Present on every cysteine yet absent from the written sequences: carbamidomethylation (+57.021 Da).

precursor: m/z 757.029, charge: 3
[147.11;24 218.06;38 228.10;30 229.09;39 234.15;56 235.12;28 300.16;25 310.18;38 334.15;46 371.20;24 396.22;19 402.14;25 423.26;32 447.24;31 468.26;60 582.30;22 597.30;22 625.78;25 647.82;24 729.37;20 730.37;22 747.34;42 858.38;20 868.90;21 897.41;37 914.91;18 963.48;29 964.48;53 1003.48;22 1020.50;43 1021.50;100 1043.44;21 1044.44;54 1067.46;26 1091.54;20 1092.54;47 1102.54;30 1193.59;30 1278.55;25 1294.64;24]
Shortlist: {"GGNVLITDTW[Dioxidation]ISM[Oxidation]GQEDEKK": 0.35}
What each peak is:
147.11  y1
229.09  b3
858.38  y14++
914.91  y15++
1067.46  y9

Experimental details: Species of origin: Rattus norvegicus. Liver homogenized in sodium deoxycholate buffer, reduced/alkylated (TCEP, chloroacetamide), trypsin digested, SDB-RPS StageTip cleanup; nanoLC C18 120 min gradient, Q Exactive HF-X DDA top20 HCD positive mode; MaxQuant LFQ. Sample conditions: strain: Sprague-Dawley; material: liver; treatment: disulfiram; dose: 100 mg/kg body weight; medium: standard diet; time: 12 weeks. Peptides were produced with trypsin as the protease. Fragmentation by HCD.